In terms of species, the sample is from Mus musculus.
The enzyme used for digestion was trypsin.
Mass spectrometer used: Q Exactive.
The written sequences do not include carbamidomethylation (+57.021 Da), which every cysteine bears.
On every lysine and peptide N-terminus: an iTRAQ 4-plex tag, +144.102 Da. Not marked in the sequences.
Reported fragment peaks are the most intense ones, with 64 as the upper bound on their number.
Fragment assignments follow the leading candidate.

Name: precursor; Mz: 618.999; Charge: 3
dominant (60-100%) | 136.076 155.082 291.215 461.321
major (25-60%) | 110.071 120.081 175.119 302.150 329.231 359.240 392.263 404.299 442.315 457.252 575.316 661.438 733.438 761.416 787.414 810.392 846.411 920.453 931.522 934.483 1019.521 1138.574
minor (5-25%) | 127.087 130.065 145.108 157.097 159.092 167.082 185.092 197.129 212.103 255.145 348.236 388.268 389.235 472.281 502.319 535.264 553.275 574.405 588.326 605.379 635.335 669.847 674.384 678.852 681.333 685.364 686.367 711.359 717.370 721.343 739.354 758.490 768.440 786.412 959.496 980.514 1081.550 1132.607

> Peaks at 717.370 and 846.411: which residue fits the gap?
With a residue mass of 129.043, glutamate (E) matches the gap of 129.041.

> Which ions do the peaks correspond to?
y1 +R = 175.12, y4 +IYH = 588.33, y5 +E = 717.37, y6 +E = 846.41, y7 +I = 959.50, b2 +AI = 329.23, b3 +I = 442.32, b4 +Y = 605.38, b5 +Q = 733.44, y8-NH3++ = 553.28, imm. H = 110.07, imm. Y = 136.08, intact tag = 145.11

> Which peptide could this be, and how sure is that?
AIIYQYIEEIYHR
Confidence: 99%
Not ruled out: nothing close
Looks chimeric with: GYTSWAIGLSVTDLAR (3+), giving y3 = 359.24, y5 = 575.32, y6 = 674.38, b5 = 739.35, y7 = 761.42, b6 = 810.39, y9 = 931.52